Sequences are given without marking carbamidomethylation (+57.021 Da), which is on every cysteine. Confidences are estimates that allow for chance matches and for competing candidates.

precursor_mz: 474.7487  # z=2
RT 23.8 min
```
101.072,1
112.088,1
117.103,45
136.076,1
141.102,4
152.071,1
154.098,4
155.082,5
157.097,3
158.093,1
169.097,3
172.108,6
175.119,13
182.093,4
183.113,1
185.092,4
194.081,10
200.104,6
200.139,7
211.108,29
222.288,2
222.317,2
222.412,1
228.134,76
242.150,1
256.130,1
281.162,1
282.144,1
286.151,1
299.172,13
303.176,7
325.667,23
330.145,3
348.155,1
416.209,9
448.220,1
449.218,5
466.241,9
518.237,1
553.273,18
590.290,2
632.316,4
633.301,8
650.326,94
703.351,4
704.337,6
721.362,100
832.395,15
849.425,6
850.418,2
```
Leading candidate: VQAPSYGAR (very high, 99%)
PTMs: none; Elemental formula: C41H65N13O13; Error: +0.4 ppm; Bonds covered: 7 of 8; Observed mass: 947.483 Da; Order not fixed by the main ion series: G7-A8
Peak annotations: {"Imm-Q": 101.072, "Imm-R-NH3": 112.088, "Imm-Y": 136.076, "internal AP-CO": 141.102, "internal PS-CO": 157.097, "y1-NH3": 158.093, "internal AP": 169.097, "internal QA-CO": 172.108, "y1": 175.119, "internal PS": 185.092, "internal QA": 200.104, "a2": 200.139, "b2-NH3": 211.108, "b2": 228.134, "internal APS": 256.130, "b3-H2O": 281.162, "b3-NH3": 282.144, "y3-NH3": 286.151, "b3": 299.172, "y3": 303.176, "y6²⁺": 325.667, "internal PSY-H2O": 330.145, "internal PSY": 348.155, "y8-H2O²⁺": 416.209, "y4-NH3": 449.218, "y4": 466.241, "y5": 553.273, "y6-H2O": 632.316, "y6-NH3": 633.301, "y6": 650.326, "y7-NH3": 704.337, "y7": 721.362, "y8-NH3": 832.395, "y8": 849.425}

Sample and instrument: The biological material was derived from Homo sapiens. Sample details: material: liver tissue; method: LC-MS/MS, Q Exactive HF. Dissociation method: HCD.